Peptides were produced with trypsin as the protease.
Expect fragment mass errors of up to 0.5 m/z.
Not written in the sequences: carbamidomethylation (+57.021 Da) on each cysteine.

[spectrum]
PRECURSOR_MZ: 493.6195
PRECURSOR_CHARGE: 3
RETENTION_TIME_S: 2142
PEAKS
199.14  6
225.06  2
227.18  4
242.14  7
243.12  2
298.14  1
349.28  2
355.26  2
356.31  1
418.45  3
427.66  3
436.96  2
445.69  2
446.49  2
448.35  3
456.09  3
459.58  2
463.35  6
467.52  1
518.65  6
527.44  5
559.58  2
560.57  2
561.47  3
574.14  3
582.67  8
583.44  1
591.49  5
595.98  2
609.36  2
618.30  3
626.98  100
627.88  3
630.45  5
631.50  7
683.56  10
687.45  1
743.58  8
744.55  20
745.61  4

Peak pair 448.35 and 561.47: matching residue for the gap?
Taking the difference yields 113.12, in agreement with leucine or isoleucine (L/I), residue mass 113.08.

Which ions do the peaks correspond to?
m/z 448.35: y4
m/z 561.47: y5
m/z 463.35: y9²⁺
m/z 527.44: y10²⁺
m/z 591.49: y11²⁺
m/z 626.98: y12²⁺
m/z 683.56: y13²⁺
m/z 227.18: b2

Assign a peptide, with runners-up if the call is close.
LLAQQGAHVIVSSR
Chance of being right: 99%
Alternative assignments: none close

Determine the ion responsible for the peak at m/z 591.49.
The peak at m/z 591.49 is y11²⁺: the last 11 residues (QQGAHVIVSSR), charge 2+.

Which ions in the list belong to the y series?
y4, y5, y9, y10, y11, y12 and y13.

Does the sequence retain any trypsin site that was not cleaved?
There are none.

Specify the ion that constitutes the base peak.
The peak at m/z 626.98 is y12²⁺: the last 12 residues (AQQGAHVIVSSR), charge 2+.